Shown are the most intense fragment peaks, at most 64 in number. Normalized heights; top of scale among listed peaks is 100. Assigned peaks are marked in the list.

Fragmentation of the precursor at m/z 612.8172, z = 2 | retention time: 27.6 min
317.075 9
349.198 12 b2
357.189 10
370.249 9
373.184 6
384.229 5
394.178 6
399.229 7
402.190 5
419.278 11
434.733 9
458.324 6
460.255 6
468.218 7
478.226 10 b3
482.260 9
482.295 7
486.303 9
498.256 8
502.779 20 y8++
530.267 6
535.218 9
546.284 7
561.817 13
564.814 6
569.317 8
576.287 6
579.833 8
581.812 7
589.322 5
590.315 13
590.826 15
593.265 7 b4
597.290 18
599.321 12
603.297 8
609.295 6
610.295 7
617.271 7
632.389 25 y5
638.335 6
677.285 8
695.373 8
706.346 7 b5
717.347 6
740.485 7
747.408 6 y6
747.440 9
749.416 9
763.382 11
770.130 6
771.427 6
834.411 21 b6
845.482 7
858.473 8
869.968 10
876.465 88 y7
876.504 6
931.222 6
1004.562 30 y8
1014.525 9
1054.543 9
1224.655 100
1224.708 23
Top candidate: (cam)-YKEDIQLMK
Reliability: 0.75
Precursor neutral mass: 1223.620 Da

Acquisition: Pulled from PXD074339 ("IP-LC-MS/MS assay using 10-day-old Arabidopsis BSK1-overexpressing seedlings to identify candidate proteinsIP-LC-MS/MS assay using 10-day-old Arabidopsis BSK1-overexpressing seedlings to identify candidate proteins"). This sample is of Arabidopsis thaliana origin. The sample: material: seedlings; time: 10 days; extract: anti-GFP immunoprecipitation. The digestion used trypsin. Tandem mass spectra were obtained on timsTOF Pro by means of CID fragmentation.